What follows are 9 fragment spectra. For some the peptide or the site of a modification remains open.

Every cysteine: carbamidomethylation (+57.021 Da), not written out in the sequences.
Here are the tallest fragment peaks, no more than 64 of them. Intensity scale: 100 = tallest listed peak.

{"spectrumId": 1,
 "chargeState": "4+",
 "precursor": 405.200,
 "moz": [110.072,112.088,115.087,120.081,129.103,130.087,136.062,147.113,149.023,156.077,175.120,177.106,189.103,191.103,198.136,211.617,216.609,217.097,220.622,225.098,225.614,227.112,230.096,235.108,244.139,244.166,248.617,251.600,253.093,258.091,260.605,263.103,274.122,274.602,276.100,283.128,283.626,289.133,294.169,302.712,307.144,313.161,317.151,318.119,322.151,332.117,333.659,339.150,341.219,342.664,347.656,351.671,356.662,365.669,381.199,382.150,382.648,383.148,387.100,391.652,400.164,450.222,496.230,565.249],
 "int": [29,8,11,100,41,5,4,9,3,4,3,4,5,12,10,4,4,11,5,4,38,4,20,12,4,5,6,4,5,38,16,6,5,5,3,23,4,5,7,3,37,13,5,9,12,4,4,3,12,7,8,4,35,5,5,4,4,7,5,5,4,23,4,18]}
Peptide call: RHTGDQLS(ph)SSKPPK
Conf.: 0.40
Competing matches: RHTGDQLSS(ph)SKPPK, probability 0.25; RHTGDQLSSS(ph)KPPK, probability 0.15; RHT(ph)GDQLSSSKPPK, probability 0.05
Source protein: WD repeat protein (NCU09162, U9W2M0); Protein positions: 129-142
Annotated peaks (first sequence): y1 at 147.113, y2 at 244.166, y3 at 341.219, b2 at 294.169, y1-H2O at 129.103, y1-NH3 at 130.087, b3-H2O^2 at 189.103, immonium H at 110.072, immonium R-NH3 at 112.088

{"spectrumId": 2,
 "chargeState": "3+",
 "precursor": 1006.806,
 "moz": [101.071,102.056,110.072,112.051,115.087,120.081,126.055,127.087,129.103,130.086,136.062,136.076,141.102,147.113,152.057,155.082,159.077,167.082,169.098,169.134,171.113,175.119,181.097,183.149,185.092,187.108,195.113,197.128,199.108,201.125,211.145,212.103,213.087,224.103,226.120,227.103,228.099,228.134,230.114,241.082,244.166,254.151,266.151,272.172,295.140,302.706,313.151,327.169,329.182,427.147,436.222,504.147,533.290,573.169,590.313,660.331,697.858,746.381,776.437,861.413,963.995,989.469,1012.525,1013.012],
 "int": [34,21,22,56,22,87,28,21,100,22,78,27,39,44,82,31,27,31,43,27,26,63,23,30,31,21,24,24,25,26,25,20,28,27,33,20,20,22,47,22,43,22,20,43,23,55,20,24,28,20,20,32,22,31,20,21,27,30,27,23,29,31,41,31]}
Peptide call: (pyro)-QGT(ph)PGSVTGFPPPSGPPPPGMAPLAPTEGTR
Conf.: 0.50
Competing matches: (pyro)-QGTPGS(ph)VTGFPPPSGPPPPGMAPLAPTEGTR, probability 0.05
Annotated peaks (first sequence): y1 at 175.119, y6 at 660.331, y10 at 1012.525, y14^2 at 697.858, y15^2 at 746.381, y20^2 at 963.995, b5 at 504.147, b6-H2O at 573.169, immonium Q at 101.071, immonium E at 102.056, immonium F at 120.081

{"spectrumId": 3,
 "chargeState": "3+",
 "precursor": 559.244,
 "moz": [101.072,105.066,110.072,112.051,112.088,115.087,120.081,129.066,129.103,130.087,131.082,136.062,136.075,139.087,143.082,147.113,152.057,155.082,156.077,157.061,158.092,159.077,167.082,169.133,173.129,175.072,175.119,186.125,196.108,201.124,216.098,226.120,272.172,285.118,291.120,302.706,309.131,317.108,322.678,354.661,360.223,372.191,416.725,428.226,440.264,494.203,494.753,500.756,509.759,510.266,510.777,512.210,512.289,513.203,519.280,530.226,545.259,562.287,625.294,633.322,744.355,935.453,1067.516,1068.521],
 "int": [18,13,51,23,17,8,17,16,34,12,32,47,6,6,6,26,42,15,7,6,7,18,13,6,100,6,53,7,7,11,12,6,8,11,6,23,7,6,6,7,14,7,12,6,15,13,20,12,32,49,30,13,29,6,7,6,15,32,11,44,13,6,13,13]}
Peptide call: SASNTS(ph)LSSQASDNVK
Conf.: 0.40
Competing matches: SASNT(ph)SLSSQASDNVK, probability 0.20; SAS(ph)NTSLSSQASDNVK, probability 0.15; SASNTSLS(ph)SQASDNVK, probability 0.10
Source protein: Delta-12 fatty acid desaturase (ods, Q7S463); Protein positions: 44-59
Annotated peaks (first sequence): y1 at 147.113, y3 at 360.223, y5 at 562.287, y6 at 633.322, y9 at 935.453, b2 at 159.077, y1-H2O at 129.103, y1-NH3 at 130.087, y5-NH3 at 545.259, y7-NH3 at 744.355, y7-H2O^2 at 372.191, b6-H3PO4 at 530.226, a2 at 131.082, immonium Q at 101.072

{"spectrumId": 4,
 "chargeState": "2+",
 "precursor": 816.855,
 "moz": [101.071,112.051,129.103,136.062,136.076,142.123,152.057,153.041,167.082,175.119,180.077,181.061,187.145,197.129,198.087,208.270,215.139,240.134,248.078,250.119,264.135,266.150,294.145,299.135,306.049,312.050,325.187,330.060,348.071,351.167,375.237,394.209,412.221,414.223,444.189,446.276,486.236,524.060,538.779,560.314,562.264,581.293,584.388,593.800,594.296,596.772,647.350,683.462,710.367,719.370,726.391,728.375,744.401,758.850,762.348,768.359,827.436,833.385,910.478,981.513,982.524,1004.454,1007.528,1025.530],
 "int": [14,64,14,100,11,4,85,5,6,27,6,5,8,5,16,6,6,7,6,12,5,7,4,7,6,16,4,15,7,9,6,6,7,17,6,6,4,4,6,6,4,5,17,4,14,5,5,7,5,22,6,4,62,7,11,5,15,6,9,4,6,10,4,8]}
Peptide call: LTQS(ph)PTT(ph)PSNASIR
Conf.: 0.98
Competing matches: none close
Bonds covered: 8 of 13; Source protein: Adenylate cyclase (cr-1, Q01631); Protein positions: 158-171
Annotated peaks: y1 at 175.119, y3 at 375.237, y4 at 446.276, y5 at 560.314, y6 at 647.350, y7 at 744.401, y10^2 at 562.264, b2 at 215.139, y7-H2O at 726.391, y8-H3PO4 at 827.436, y8-H3PO4^2 at 414.223, y10-H3PO4 at 1025.530, y11-H3PO4^2 at 596.772, b2-H2O at 197.129, b3-H2O at 325.187, b4-H3PO4 at 412.221, a2 at 187.145, internal PSN at 299.135, immonium Q at 101.071

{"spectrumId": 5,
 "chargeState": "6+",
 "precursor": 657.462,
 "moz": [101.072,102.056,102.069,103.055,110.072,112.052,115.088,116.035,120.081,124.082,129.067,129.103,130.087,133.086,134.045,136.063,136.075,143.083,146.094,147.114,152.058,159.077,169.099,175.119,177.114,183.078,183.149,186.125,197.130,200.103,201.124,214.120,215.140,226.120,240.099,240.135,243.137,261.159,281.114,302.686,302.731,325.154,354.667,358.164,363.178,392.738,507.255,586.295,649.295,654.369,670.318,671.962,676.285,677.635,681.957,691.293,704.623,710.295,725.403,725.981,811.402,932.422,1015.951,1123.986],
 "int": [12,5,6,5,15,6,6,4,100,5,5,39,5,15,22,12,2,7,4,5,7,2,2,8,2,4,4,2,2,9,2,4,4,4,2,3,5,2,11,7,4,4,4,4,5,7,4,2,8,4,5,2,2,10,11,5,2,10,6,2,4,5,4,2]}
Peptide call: IEDLNASAQAAAAQQLASQSAEHDHAGHT(ph)HEHEEAGK
Conf.: 0.20
Competing matches: IEDLNASAQAAAAQQLAS(ph)QSAEHDHAGHTHEHEEAGK, probability 0.20; IEDLNASAQAAAAQQLASQS(ph)AEHDHAGHTHEHEEAGK, probability 0.15
Annotated peaks (first sequence): y1 at 147.114, y6 at 670.318, b2 at 243.137, b3 at 358.164, y1-H2O at 129.103, y1-NH3 at 130.087, y2-H2O at 186.125, y21-H3PO4^2 at 1123.986, a2 at 215.140, immonium Q at 101.072, immonium E at 102.056, immonium H at 110.072

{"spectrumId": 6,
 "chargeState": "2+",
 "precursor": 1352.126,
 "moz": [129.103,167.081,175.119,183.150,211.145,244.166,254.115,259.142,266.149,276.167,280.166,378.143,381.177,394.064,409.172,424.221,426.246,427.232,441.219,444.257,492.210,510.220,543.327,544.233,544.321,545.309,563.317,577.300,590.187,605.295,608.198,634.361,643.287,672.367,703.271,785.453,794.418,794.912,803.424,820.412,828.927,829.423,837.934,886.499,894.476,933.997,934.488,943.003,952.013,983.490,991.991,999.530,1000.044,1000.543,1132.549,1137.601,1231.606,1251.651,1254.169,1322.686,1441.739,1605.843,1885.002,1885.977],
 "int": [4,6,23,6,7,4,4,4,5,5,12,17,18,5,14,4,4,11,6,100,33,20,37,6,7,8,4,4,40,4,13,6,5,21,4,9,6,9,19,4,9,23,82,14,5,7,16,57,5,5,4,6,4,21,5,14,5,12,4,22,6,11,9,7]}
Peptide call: (pyro)-QDS(ph)LTIPLS(ph)PSVANHNTIEVPATR
Conf.: 0.95
Competing matches: none close
Bonds covered: 15 of 23; Source protein: HAD-superfamily hydrolase (cut-1, V5IM63); Protein positions: 62-85
Annotated peaks: y1 at 175.119, y2 at 276.167, y4 at 444.257, y5 at 543.327, y6 at 672.367, y7 at 785.453, y8 at 886.499, y9 at 1000.543, y10 at 1137.601, y11 at 1251.651, y12 at 1322.686, y15 at 1605.843, y15^2 at 803.424, y18^2 at 991.991, b3 at 394.064, b5 at 608.198, y2-NH3 at 259.142, y4-H2O at 426.246, y4-NH3 at 427.232, y15-H2O^2 at 794.418, y15-NH3^2 at 794.912, y16-H3PO4^2 at 837.934, y17-H3PO4^2 at 894.476, y18-H3PO4 at 1885.002, y18-H3PO4^2 at 943.003, b4-H3PO4 at 409.172, b5-H3PO4 at 510.220, b5-H2O at 590.187, b6-H2O at 703.271, internal IP-CO at 183.150, internal IP at 211.145, internal PLS(ph) at 378.143

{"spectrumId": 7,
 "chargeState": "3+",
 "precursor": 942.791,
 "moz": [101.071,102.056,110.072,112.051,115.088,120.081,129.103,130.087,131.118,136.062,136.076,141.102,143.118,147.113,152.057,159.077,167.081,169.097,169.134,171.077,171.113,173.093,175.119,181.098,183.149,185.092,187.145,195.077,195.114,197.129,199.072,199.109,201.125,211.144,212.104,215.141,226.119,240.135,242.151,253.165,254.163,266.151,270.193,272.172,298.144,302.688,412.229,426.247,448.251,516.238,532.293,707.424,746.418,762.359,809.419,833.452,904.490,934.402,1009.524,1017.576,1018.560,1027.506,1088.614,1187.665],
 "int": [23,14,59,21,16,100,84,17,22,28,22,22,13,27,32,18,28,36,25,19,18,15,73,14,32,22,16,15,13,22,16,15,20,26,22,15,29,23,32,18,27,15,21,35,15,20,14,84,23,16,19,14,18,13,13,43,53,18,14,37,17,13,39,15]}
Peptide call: IRPS(ph)EATNSASEGTSAVAIASNALSSVR
Conf.: 0.20
Competing matches: IRPSEATNSAS(ph)EGTSAVAIASNALSSVR, probability 0.20; IRPSEAT(ph)NSASEGTSAVAIASNALSSVR, probability 0.15; IRPSEATNS(ph)ASEGTSAVAIASNALSSVR, probability 0.15
Annotated peaks (first sequence): y1 at 175.119, y4 at 448.251, y7 at 746.418, y8 at 833.452, y9 at 904.490, y10 at 1017.576, y11 at 1088.614, y12 at 1187.665, b2 at 270.193, b2-NH3 at 253.165, b4-H2O at 516.238, b10-H3PO4 at 1009.524, internal AVA at 242.151, immonium E at 102.056

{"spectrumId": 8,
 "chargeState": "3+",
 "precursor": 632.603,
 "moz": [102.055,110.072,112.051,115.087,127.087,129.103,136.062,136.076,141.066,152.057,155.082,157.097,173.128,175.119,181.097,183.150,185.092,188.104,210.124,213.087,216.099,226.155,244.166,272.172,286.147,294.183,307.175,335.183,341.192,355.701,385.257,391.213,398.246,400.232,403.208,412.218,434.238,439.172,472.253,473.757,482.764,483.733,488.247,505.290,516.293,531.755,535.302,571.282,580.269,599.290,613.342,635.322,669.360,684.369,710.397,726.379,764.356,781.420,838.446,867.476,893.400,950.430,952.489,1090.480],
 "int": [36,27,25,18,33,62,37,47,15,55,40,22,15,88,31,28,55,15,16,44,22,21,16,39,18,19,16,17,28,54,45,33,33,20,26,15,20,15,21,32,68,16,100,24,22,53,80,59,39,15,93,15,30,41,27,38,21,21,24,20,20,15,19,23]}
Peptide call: NTLHS(ph)PTEGPLT(ph)PSER
Conf.: 0.75
Competing matches: NTLHSPT(ph)EGPLT(ph)PSER, probability 0.10
Source protein: Intracellular protein transporter (NCU06774, Q1K8Z5); Protein positions: 286-301
Annotated peaks (first sequence): y1 at 175.119, y4 at 488.247, b2 at 216.099, y2-H2O at 286.147, y5-H3PO4 at 571.282, y6-H3PO4 at 684.369, y7-H3PO4 at 781.420, y7-H3PO4^2 at 391.213, y8-H3PO4 at 838.446, a2 at 188.104, immonium E at 102.055, immonium H at 110.072

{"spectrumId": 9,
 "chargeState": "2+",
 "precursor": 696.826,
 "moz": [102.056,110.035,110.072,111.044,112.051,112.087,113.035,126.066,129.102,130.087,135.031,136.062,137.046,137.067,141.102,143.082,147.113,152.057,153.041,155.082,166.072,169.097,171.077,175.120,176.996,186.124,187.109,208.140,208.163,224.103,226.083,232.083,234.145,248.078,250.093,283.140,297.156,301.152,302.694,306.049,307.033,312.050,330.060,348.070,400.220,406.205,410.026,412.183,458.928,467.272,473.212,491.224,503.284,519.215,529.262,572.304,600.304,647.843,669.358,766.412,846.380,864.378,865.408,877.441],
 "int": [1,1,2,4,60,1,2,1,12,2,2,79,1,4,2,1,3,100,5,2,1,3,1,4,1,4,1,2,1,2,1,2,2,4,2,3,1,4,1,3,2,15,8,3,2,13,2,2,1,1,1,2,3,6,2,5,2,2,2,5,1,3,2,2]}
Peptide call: GKDVEPPS(ph)PTASK
Conf.: 0.90
Competing matches: none close
Bonds covered: 7 of 12; Source protein: Uncharacterized protein (NCU01283, V5IMD1); Protein positions: 1207-1219
Annotated peaks: y1 at 147.113, y2 at 234.145, y5 at 503.284, b2 at 186.124, b3 at 301.152, b4 at 400.220, b5 at 529.262, y1-H2O at 129.102, y1-NH3 at 130.087, y6-H3PO4 at 572.304, y7-H3PO4 at 669.358, y8-H3PO4 at 766.412, y8-H2O at 846.380, b2-NH3 at 169.097, b3-H2O at 283.140, prec-H3PO4^2 at 647.843, immonium E at 102.056

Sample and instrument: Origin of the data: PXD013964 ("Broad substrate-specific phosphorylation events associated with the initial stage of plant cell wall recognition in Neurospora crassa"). Source organism: Neurospora crassa. The digestion used trypsin. Mass spectrometer used: Q Exactive.